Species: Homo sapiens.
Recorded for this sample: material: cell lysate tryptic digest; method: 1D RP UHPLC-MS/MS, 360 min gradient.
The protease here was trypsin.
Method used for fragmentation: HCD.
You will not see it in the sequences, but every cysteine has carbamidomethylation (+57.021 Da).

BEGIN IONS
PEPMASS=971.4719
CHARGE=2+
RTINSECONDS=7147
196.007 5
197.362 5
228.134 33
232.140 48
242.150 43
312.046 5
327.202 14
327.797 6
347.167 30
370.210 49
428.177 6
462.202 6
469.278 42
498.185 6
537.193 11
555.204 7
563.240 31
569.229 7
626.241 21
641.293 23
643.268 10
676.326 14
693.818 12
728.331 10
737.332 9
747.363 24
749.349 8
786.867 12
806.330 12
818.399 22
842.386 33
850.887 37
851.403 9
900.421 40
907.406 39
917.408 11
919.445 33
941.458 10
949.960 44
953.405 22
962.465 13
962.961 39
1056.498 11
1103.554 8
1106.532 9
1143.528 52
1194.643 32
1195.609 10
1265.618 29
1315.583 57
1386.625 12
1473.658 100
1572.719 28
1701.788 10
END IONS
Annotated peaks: 232.140 = y2, 347.167 = y3, 563.240 = y5, 676.326 = y6, 747.363 = y7, 818.399 = y8, 919.445 = y9, 1056.498 = y10, 1143.528 = y11, 1315.583 = y13, 1386.625 = y14, 693.818 = y14++, 1473.658 = y15, 737.332 = y15++, 1572.719 = y16, 786.867 = y16++, 850.887 = y17++, 900.421 = y18++, 242.150 = b2, 370.210 = b3, 469.278 = b4, 728.331 = y15-H2O++, 842.386 = y17-NH3++, 1106.532 = b11-H2O, 962.465 = precursor-H2O++, 962.961 = precursor-NH3++, 228.134 = int VQ, 327.202 = int VQV
Peptide candidates: {"(+43.01)-VVQVSAGDSHTAALTDDGR": "almost certain, 99%"}
Theoretical neutral mass: 1940.9188 Da | Matched intensity: 70% | Backbone bonds with an ion: 15 of 18 | Organism: Homo sapiens | Neutral mass: 1940.929 Da